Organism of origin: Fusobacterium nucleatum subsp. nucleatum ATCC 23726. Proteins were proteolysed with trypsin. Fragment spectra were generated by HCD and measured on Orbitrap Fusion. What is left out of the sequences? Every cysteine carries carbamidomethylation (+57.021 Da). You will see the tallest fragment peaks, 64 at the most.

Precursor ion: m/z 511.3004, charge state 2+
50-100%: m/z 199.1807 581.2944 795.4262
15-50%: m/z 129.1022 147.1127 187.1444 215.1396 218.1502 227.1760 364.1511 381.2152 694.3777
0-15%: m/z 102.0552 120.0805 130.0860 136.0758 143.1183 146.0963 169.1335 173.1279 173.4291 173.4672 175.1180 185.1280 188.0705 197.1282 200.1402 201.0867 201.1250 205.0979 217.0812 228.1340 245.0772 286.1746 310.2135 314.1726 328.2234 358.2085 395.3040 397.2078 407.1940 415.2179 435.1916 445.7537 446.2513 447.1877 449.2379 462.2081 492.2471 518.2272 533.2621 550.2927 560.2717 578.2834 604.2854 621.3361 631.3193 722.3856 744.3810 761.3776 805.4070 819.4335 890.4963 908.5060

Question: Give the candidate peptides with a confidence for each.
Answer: LLTIAEYAK [confident]

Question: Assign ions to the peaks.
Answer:
ion	m/z
y1	147.11
y2	218.15
y3	381.22
y5	581.29
y6	694.38
y7	795.43
y8	908.51
b2	227.18
b3	328.22
y1-H2O	129.10
y1-NH3	130.09
y2-H2O	200.14
y2-NH3	201.13
y4-H2O	492.25
y8-H2O	890.50
y8-H2O^2	445.75
b3-H2O	310.21
a2	199.18
IA internal	185.13
LT-CO internal	187.14
LT-H2O internal	197.13
AE internal	201.09
LT internal	215.14
TIA internal	286.17
IAE internal	314.17
AEY internal	364.15
TIAE internal	415.22
imm. E	102.06
imm. Y	136.08

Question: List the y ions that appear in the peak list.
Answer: y1, y2, y3, y5, y6, y7 and y8.